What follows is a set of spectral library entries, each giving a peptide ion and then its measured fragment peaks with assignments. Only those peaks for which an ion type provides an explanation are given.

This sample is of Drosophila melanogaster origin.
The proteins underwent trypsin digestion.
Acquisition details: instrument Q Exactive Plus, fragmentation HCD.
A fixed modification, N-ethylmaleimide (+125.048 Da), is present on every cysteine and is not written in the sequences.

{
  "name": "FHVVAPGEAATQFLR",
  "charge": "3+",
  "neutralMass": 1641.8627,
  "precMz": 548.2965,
  "MZ": [992.52,974.51,908.46,837.43,806.45,788.44,735.42,717.40,708.38,664.38,563.33,554.31,546.30,545.29,536.28,526.31,483.27,455.24,454.74,435.27,419.22,394.72,384.20,359.21,355.16,332.69,288.20,285.14,284.12,230.11,212.10,199.14,175.12,171.15,155.08,120.08],
  "I": [7.7,7.8,16.7,56.9,33.0,13.3,72.2,18.2,26.2,100.0,47.3,92.0,8.2,7.3,30.8,8.8,25.8,18.7,18.6,41.6,25.1,14.3,39.7,14.1,17.1,11.7,11.3,46.3,33.3,7.3,9.9,43.7,26.1,94.8,11.9,81.2],
  "annotation": ["y9","y9-H2O","b9","b8","y7","y7-H2O","y6","y6-H2O","b7","y5","y4","b5","y4-NH3","y10²⁺","y10-H2O²⁺","a5","b4","b9²⁺ 13C","b9²⁺","y3","b8²⁺","y7-H2O²⁺","b3","y6-H2O²⁺","int. APGE","y5²⁺","y2","b2","int. PGE","int. TQ","int. TQ-H2O","int. VV","y1","int. VV-CO","int. PG","immonium F"]
}
Estimated probability: 99%

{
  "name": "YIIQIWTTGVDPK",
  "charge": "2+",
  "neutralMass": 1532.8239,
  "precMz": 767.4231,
  "MZ": [1257.69,1144.60,1127.58,1016.54,903.46,717.38,631.38,616.33,518.30,515.28,390.24,359.19,355.23,277.16,249.16,244.17,242.15,227.18,226.16,199.18,159.09,147.11,136.08,130.09,129.10],
  "I": [29.2,30.6,14.1,50.0,73.1,26.0,12.2,17.2,35.2,13.6,18.1,13.1,18.7,100.0,93.6,75.2,53.6,9.1,7.6,11.4,12.9,15.5,62.2,8.9,27.9],
  "annotation": ["y11","y10","y10-NH3","y9","y8","y7","b5","y6","b4","y5","b3","y3","int. IIQ","b2","a2","y2","int. IQ","int. II","y2-H2O","int. II-CO","immonium W","y1","immonium Y","y1-NH3","y1-H2O"]
}
Estimated probability: 99%

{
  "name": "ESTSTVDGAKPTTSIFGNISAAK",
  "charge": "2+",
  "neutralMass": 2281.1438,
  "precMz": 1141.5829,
  "MZ": [1907.95,1906.95,1793.86,1776.95,1677.88,1622.80,1562.86,1475.72,1434.80,1306.70,1288.68,1275.61,1132.58,1077.05,1033.53,1007.55,988.49,983.52,983.02,976.46,954.47,953.98,940.00,939.51,897.94,897.43,848.37,839.44,830.35,807.44,781.93,720.30,702.30,660.37,605.28,603.35,587.27,506.21,489.30,488.20,387.15,376.22,300.12,289.19,218.15],
  "I": [6.1,4.7,3.4,3.7,13.4,5.9,32.9,9.3,21.5,100.0,3.6,3.4,88.3,3.8,6.9,6.1,3.9,6.3,4.3,12.4,6.1,4.5,4.4,2.9,3.6,2.9,10.9,7.5,13.6,11.9,16.7,19.6,4.2,9.3,5.1,3.6,9.6,3.4,5.5,7.6,2.9,23.6,3.9,7.5,10.4],
  "annotation": ["b19 13C","b19","b18","y18","y17","b16","y16","b15","y14","y13","y13-H2O","b13","precursor-H2O²⁺","y22²⁺","y21²⁺","y10","b20-H2O²⁺","y20²⁺ 13C","y20²⁺","b10","b19²⁺ 13C","b19²⁺","y19²⁺ 13C","y19²⁺","b18²⁺ 13C","b18²⁺","b9","y17²⁺","b9-H2O","y8","y16²⁺","b7","b7-H2O","y7","b6","y6","b6-H2O","b5","y5","b5-H2O","b4-H2O","y4","b3-H2O","y3","y2"]
}
Estimated probability: 99%